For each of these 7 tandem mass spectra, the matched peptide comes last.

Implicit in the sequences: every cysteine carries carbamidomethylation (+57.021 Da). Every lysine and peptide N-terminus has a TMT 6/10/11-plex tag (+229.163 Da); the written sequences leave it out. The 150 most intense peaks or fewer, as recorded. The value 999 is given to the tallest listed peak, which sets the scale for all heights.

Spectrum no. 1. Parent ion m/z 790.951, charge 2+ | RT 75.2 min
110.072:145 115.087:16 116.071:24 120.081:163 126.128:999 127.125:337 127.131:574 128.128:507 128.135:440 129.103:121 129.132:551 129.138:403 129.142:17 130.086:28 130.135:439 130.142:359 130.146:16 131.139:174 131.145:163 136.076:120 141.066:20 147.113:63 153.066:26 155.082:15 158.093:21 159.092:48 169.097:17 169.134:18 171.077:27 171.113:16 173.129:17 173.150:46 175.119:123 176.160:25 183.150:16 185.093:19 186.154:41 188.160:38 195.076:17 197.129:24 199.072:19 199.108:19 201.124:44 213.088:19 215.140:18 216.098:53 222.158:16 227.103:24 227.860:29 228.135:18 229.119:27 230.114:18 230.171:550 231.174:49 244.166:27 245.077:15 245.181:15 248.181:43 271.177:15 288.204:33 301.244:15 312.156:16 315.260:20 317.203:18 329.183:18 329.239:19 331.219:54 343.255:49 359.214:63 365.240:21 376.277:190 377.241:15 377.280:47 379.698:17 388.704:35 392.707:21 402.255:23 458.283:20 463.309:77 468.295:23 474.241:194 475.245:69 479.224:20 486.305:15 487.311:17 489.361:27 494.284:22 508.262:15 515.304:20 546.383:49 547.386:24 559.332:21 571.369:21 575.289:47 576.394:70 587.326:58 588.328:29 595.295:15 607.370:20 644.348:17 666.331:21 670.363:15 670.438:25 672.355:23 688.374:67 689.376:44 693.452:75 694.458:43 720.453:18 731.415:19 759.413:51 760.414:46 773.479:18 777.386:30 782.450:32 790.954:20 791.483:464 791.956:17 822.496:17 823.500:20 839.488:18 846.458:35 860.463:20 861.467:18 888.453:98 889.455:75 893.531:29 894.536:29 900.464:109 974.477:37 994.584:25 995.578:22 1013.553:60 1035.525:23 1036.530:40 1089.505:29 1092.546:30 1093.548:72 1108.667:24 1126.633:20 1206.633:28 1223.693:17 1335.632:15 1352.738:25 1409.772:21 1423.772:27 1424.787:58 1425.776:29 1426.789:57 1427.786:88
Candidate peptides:
* EDLTAEFGIK (prob. 0.99)
Formula: C66[13C]8H119N13[15N]2O22; Protein: Insulator binding factor 2 (Ibf2, Q9VHG6)
Peak labels: 120.08 = imm. F, 126.13 = tag reporter, 127.13 = tag reporter, 127.13 = tag reporter, 128.13 = tag reporter, 128.14 = tag reporter, 129.13 = tag reporter, 129.14 = tag reporter, 129.14 = tag reporter, 130.14 = tag reporter, 130.14 = tag reporter, 130.15 = tag reporter, 131.14 = tag reporter, 131.15 = tag reporter, 230.17 = whole tag, 231.17 = whole tag isotope, 331.22 = a1, 359.21 = b1, 376.28 = y1, 377.28 = y1 isotope, 474.24 = b2, 475.25 = b2 isotope, 489.36 = y2, 546.38 = y3, 547.39 = y3 isotope, 559.33 = a3, 587.33 = b3, 588.33 = b3 isotope, 670.36 = b4-H2O, 688.37 = b4, 689.38 = b4 isotope, 693.45 = y4, 694.46 = y4 isotope, 731.42 = a5, 759.41 = b5, 760.41 = b5 isotope, 790.95 = p(2+), 822.50 = y5, 860.46 = a6, 861.47 = a6 isotope, 888.45 = b6, 889.46 = b6 isotope, 893.53 = y6, 894.54 = y6 isotope, 994.58 = y7, 1035.53 = b7, 1092.55 = b8

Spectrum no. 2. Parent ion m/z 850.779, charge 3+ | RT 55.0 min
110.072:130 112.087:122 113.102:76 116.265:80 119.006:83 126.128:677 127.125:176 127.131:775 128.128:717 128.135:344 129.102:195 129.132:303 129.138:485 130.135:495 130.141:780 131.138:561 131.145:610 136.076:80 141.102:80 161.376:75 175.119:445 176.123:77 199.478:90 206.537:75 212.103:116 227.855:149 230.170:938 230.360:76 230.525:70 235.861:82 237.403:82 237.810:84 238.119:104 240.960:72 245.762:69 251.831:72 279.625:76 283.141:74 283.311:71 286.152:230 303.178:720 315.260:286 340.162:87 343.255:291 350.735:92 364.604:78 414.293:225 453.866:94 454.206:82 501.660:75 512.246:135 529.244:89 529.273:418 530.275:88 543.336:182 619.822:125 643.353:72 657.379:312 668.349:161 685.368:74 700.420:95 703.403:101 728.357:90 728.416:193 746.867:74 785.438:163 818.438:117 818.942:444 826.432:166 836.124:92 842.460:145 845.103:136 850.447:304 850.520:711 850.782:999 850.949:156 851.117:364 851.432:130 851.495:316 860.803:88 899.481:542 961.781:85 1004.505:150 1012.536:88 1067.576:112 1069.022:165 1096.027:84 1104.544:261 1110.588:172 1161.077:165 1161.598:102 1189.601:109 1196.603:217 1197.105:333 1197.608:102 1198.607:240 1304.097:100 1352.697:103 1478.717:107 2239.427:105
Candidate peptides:
* LAENAGGGPANGGQSELLRPEQR (prob. 0.99)
Formula: C103[13C]4H177N34[15N]O37; Protein: Mitochondrial carrier protein Rim2 (Rim2, Q9VQ37)
Peak labels: 112.09 = imm. R-NH3, 126.13 = tag reporter, 127.13 = tag reporter, 127.13 = tag reporter, 128.13 = tag reporter, 128.14 = tag reporter, 129.13 = tag reporter, 129.14 = tag reporter, 130.14 = tag reporter, 130.14 = tag reporter, 131.14 = tag reporter, 131.15 = tag reporter, 175.12 = y1, 176.12 = y1 isotope, 212.10 = internal GGP, 230.17 = whole tag, 283.14 = internal PAN, 286.15 = y2-NH3, 303.18 = y2, 315.26 = a1, 340.16 = internal GPAN, 343.26 = b1, 414.29 = b2, 512.25 = y4-NH3, 529.27 = y4, 530.28 = y4 isotope, 543.34 = b3, 657.38 = b4, 668.35 = y5-NH3, 700.42 = a5, 728.42 = b5, 785.44 = b6, 826.43 = y15(2+), 842.46 = b7, 845.10 = p-NH3(3+), 850.78 = p(3+), 851.12 = p(3+) isotope, 899.48 = b8, 1004.51 = y20(2+), 1067.58 = b10, 1069.02 = y21(2+), 1096.03 = y22-NH3(2+), 1104.54 = y22(2+), 1110.59 = y9-NH3, 1352.70 = y12-NH3

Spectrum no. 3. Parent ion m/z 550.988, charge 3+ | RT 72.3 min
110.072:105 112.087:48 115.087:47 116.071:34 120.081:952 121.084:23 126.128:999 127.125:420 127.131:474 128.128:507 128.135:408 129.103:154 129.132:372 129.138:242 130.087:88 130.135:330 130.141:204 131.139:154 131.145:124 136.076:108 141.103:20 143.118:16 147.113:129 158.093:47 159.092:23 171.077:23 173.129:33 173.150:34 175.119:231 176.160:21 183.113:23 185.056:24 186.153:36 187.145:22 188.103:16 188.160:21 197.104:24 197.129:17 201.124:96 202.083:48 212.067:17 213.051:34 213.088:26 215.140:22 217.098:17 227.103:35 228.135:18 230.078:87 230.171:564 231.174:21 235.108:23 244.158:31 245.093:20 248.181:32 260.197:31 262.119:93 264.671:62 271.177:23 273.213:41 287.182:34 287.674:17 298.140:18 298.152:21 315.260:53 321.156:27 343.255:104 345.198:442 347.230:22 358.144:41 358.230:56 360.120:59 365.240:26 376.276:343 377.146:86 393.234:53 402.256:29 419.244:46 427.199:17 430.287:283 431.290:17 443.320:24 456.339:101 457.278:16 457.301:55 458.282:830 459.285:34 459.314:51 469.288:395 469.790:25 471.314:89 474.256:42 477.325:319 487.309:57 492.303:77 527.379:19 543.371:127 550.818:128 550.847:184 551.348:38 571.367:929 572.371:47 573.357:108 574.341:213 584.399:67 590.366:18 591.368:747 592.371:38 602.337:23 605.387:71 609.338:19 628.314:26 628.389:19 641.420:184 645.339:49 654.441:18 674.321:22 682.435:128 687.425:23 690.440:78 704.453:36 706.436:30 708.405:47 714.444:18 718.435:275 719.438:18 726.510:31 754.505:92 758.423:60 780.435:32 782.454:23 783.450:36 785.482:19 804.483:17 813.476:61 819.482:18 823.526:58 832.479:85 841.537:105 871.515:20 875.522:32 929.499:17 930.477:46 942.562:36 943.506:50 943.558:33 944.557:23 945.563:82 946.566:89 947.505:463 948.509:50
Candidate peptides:
* DIIFNDINTK (prob. 0.99)
Formula: C69[13C]8H125N15[15N]2O22; Protein: Ribonuclease H2 subunit A (CG13690, Q9VPP5)
Peak labels: 120.08 = imm. F, 121.08 = imm. F isotope, 126.13 = tag reporter, 127.13 = tag reporter, 127.13 = tag reporter, 128.13 = tag reporter, 128.14 = tag reporter, 129.13 = tag reporter, 129.14 = tag reporter, 130.14 = tag reporter, 130.14 = tag reporter, 131.14 = tag reporter, 131.15 = tag reporter, 202.08 = internal ND-CO, 228.14 = internal IN, 230.08 = internal ND, 230.17 = whole tag, 231.17 = whole tag isotope, 262.12 = internal FN, 287.18 = y3-H2O(2+), 287.67 = y3-NH3(2+), 345.20 = b1, 376.28 = y1, 377.15 = internal FND, 430.29 = a2, 431.29 = a2 isotope, 458.28 = b2, 459.29 = b2 isotope, 459.31 = y2-H2O, 477.33 = y2, 543.37 = a3, 571.37 = b3, 572.37 = b3 isotope, 573.36 = y3-H2O, 574.34 = y3-NH3, 591.37 = y3, 592.37 = y3 isotope, 687.43 = y4-NH3, 690.44 = a4, 704.45 = y4, 718.44 = b4, 719.44 = b4 isotope, 804.48 = a5, 819.48 = y5, 832.48 = b5, 929.50 = b6-H2O, 930.48 = b6-NH3, 947.51 = b6, 948.51 = b6 isotope

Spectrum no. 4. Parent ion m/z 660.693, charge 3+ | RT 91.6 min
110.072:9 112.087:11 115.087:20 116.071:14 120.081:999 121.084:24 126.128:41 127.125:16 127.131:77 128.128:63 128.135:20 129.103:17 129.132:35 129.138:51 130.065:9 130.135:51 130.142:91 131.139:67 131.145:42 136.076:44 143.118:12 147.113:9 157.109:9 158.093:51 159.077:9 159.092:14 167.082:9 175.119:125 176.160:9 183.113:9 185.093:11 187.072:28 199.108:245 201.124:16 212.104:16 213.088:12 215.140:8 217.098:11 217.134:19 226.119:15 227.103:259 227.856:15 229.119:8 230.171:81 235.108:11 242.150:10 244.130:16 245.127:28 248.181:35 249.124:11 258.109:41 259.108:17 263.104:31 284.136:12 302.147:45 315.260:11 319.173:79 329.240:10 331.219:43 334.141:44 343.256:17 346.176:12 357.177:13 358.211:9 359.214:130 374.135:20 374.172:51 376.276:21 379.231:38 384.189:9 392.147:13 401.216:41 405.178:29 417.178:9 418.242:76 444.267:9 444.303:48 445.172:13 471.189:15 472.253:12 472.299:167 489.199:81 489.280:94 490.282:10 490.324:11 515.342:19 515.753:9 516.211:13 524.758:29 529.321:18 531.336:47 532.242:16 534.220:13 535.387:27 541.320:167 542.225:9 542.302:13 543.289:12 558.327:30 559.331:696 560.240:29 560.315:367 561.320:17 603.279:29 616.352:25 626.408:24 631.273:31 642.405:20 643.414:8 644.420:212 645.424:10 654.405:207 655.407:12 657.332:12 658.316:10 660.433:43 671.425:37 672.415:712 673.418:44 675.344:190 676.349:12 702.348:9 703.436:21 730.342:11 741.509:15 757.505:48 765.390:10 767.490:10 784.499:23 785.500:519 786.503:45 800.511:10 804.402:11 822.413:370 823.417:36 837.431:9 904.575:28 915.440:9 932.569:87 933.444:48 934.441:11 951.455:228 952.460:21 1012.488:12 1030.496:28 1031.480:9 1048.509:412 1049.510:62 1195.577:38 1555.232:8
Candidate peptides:
* EISILFPEFDAAVGSR (prob. 0.99)
Formula: C88[13C]4H143N20[15N]O27
Peak labels: 112.09 = imm. R-NH3, 120.08 = imm. F, 121.08 = imm. F isotope, 126.13 = tag reporter, 127.13 = tag reporter, 127.13 = tag reporter, 128.13 = tag reporter, 128.14 = tag reporter, 129.13 = tag reporter, 129.14 = tag reporter, 130.14 = tag reporter, 130.14 = tag reporter, 131.14 = tag reporter, 131.15 = tag reporter, 157.11 = y1-H2O, 158.09 = y1-NH3, 159.08 = internal DA-CO, 175.12 = y1, 183.11 = internal IS-H2O, 187.07 = internal DA, 199.11 = internal PE-CO, 201.12 = internal IS, 226.12 = internal VGS-H2O, 227.10 = internal PE, 230.17 = whole tag, 235.11 = internal FD-CO, 242.15 = internal AAV, 244.13 = internal VGS, 245.13 = y2-NH3, 258.11 = internal DAA, 263.10 = internal FD, 302.15 = y3-NH3, 319.17 = y3, 331.22 = a1, 334.14 = internal FDA, 357.18 = internal DAAV, 358.21 = internal LFP, 359.21 = b1, 374.14 = internal EFD-H2O, 374.17 = internal FPE, 392.15 = internal EFD, 401.22 = y4-NH3, 405.18 = internal FDAA, 418.24 = y4, 444.30 = a2, 472.25 = y5-NH3, 472.30 = b2, 489.20 = internal PEFD, 489.28 = y5, 490.28 = y5 isotope, 515.75 = y10-H2O(2+), 524.76 = y10(2+), 531.34 = a3, 541.32 = b3-H2O, 542.30 = y6-H2O, 543.29 = y6-NH3, 559.33 = b3, 560.24 = internal PEFDA, 560.32 = y6, 561.32 = y6 isotope, 631.27 = internal PEFDAA, 644.42 = a4, 645.42 = a4 isotope, 654.41 = b4-H2O, 655.41 = b4-H2O isotope, 657.33 = y7-H2O, 658.32 = y7-NH3, 672.42 = b4, 673.42 = b4 isotope, 675.34 = y7, 676.35 = y7 isotope, 757.51 = a5, 767.49 = b5-H2O, 785.50 = b5, 786.50 = b5 isotope, 804.40 = y8-H2O, 822.41 = y8, 823.42 = y8 isotope, 904.58 = a6, 932.57 = b6, 933.44 = y9-H2O, 934.44 = y9-H2O isotope, 951.46 = y9, 952.46 = y9 isotope, 1030.50 = y10-H2O, 1031.48 = y10-NH3, 1048.51 = y10, 1049.51 = y10 isotope, 1195.58 = y11

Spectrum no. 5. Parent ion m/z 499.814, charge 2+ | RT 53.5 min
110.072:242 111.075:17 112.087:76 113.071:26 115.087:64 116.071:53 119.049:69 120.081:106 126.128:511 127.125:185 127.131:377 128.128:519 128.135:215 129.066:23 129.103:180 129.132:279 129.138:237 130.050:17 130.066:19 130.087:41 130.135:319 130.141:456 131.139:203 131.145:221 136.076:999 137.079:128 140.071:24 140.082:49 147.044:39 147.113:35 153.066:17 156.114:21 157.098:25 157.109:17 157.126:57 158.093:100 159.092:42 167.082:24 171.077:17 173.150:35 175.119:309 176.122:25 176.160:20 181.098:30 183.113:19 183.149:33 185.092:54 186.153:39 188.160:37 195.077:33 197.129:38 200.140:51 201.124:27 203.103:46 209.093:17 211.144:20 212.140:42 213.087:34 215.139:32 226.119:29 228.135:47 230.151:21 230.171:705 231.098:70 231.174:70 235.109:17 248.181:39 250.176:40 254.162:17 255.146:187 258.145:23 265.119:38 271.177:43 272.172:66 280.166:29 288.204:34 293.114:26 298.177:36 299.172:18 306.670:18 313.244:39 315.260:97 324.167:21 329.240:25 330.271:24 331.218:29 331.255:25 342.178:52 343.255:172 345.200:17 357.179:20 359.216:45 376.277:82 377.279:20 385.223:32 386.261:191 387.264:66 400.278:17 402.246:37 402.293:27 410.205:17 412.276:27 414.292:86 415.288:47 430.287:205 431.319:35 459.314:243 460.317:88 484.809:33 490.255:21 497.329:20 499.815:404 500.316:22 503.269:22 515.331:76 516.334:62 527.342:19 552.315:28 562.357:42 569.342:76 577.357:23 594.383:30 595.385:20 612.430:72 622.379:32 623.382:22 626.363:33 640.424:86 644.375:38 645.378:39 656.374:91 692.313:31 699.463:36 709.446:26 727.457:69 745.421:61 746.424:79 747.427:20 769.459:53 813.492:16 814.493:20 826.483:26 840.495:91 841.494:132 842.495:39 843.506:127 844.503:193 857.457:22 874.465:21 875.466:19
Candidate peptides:
* LSPISPR (prob. 0.95)
Formula: C42[13C]4H80N11[15N]O12; Protein: LEM domain-containing protein Bocksbeutel (bocks, Q709R6)
Peak labels: 112.09 = imm. R-NH3, 126.13 = tag reporter, 127.13 = tag reporter, 127.13 = tag reporter, 128.13 = tag reporter, 128.14 = tag reporter, 129.13 = tag reporter, 129.14 = tag reporter, 130.14 = tag reporter, 130.14 = tag reporter, 131.14 = tag reporter, 131.15 = tag reporter, 157.11 = y1-H2O, 158.09 = y1-NH3, 175.12 = y1, 176.12 = y1 isotope, 228.14 = y4-NH3(2+), 230.17 = whole tag, 231.17 = whole tag isotope, 254.16 = y2-H2O, 255.15 = y2-NH3, 272.17 = y2, 280.17 = internal SPI-H2O, 298.18 = internal SPI, 315.26 = a1, 342.18 = y3-NH3, 343.26 = b1, 402.29 = a2, 412.28 = b2-H2O, 430.29 = b2, 499.82 = p(2+), 500.32 = p(2+) isotope, 527.34 = b3, 552.32 = y5-NH3, 569.34 = y5, 612.43 = a4, 640.42 = b4, 656.37 = y6, 699.46 = a5, 709.45 = b5-H2O, 727.46 = b5

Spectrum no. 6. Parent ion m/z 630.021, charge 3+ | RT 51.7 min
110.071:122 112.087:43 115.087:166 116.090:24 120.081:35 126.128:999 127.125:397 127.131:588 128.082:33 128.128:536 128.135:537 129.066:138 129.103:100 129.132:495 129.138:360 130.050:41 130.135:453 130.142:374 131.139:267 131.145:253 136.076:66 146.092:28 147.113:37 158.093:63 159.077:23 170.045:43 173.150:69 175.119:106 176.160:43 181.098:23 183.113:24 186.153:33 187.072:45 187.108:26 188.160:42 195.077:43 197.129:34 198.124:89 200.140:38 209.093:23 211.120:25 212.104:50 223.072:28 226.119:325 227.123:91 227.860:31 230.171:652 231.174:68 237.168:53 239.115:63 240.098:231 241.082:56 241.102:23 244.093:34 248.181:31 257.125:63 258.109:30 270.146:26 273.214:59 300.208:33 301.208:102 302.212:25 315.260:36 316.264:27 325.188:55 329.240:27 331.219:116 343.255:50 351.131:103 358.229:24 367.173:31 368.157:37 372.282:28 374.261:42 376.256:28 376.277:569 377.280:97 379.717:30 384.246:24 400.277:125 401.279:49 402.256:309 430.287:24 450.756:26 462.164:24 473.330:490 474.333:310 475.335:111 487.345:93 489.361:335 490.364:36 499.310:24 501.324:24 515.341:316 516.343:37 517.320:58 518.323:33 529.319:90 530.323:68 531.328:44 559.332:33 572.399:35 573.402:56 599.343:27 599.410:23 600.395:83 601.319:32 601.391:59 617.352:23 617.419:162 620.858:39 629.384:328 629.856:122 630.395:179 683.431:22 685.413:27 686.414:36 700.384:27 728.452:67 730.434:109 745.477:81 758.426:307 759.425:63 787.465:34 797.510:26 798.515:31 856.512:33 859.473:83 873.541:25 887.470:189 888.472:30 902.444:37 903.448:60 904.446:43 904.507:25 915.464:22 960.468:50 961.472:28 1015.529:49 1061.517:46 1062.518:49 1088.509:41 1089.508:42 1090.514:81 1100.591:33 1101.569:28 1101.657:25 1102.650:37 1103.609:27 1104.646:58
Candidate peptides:
* TAINEEQQQQLK (prob. 0.99)
Formula: C75[13C]8H140N20[15N]2O27; Protein: Zinc finger protein 1 (zfh1, P28166)
Peak labels: 126.13 = tag reporter, 127.13 = tag reporter, 127.13 = tag reporter, 128.13 = tag reporter, 128.14 = tag reporter, 129.13 = tag reporter, 129.14 = tag reporter, 130.14 = tag reporter, 130.14 = tag reporter, 131.14 = tag reporter, 131.15 = tag reporter, 230.17 = whole tag, 231.17 = whole tag isotope, 331.22 = b1, 374.26 = a2, 376.28 = y1, 377.28 = y1 isotope, 384.25 = b2-H2O, 402.26 = b2, 487.35 = a3, 489.36 = y2, 490.36 = y2 isotope, 515.34 = b3, 516.34 = b3 isotope, 599.41 = y3-H2O, 600.40 = y3-NH3, 617.42 = y3, 728.45 = y4-NH3, 730.43 = a5, 745.48 = y4, 758.43 = b5, 759.43 = b5 isotope, 856.51 = y5-NH3, 859.47 = a6, 873.54 = y5, 887.47 = b6, 888.47 = b6 isotope, 1015.53 = b7

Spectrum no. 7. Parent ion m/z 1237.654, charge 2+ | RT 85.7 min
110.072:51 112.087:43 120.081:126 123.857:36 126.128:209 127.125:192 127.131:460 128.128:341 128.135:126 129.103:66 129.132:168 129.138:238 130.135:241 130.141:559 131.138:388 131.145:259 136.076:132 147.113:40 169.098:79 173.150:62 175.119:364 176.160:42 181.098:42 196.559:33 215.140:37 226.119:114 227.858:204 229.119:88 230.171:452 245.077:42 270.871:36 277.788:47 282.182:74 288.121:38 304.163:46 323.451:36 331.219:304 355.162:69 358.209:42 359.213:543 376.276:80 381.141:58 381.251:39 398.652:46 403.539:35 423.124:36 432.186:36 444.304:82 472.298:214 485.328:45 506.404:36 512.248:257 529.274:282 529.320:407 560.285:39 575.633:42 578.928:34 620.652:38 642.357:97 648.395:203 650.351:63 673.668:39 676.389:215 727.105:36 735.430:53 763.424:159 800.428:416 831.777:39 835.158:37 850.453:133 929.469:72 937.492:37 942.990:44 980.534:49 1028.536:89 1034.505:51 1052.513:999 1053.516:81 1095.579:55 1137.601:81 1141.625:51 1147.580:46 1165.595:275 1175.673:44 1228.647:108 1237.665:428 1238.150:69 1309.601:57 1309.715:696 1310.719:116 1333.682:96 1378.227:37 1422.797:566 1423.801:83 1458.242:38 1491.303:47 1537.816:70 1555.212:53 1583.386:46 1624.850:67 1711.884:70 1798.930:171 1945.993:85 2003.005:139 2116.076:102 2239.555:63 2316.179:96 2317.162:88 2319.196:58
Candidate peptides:
* ELGFSSSDIPALVEGTLPQER (prob. 0.99)
Formula: C106[13C]4H177N26[15N]O37
Peak labels: 112.09 = imm. R-NH3, 120.08 = imm. F, 126.13 = tag reporter, 127.13 = tag reporter, 127.13 = tag reporter, 128.13 = tag reporter, 128.14 = tag reporter, 129.13 = tag reporter, 129.14 = tag reporter, 130.14 = tag reporter, 130.14 = tag reporter, 131.14 = tag reporter, 131.15 = tag reporter, 169.10 = internal PA, 175.12 = y1, 215.14 = internal TL, 226.12 = internal PQ, 229.12 = internal DI, 230.17 = whole tag, 282.18 = internal IPA, 288.12 = internal EGT, 304.16 = y2, 331.22 = a1, 355.16 = internal PQE, 359.21 = b1, 381.25 = internal PALV, 444.30 = a2, 472.30 = b2, 512.25 = y4-NH3, 529.27 = y4, 529.32 = b3, 642.36 = y5, 648.40 = a4, 676.39 = b4, 735.43 = a5, 763.42 = b5, 800.43 = y7, 850.45 = b6, 929.47 = y8, 937.49 = b7, 1028.54 = y9, 1034.51 = b8-H2O, 1052.51 = b8, 1053.52 = b8 isotope, 1137.60 = a9, 1141.63 = y10, 1147.58 = b9-H2O, 1165.60 = b9, 1228.65 = p-H2O(2+), 1309.72 = y12, 1310.72 = y12 isotope, 1333.68 = b11, 1422.80 = y13, 1423.80 = y13 isotope, 1537.82 = y14, 1624.85 = y15, 1711.88 = y16, 1798.93 = y17, 1945.99 = y18, 2003.01 = y19, 2116.08 = y20

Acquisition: Source organism: Drosophila melanogaster. Digestion enzyme: trypsin. The fragments were produced by HCD.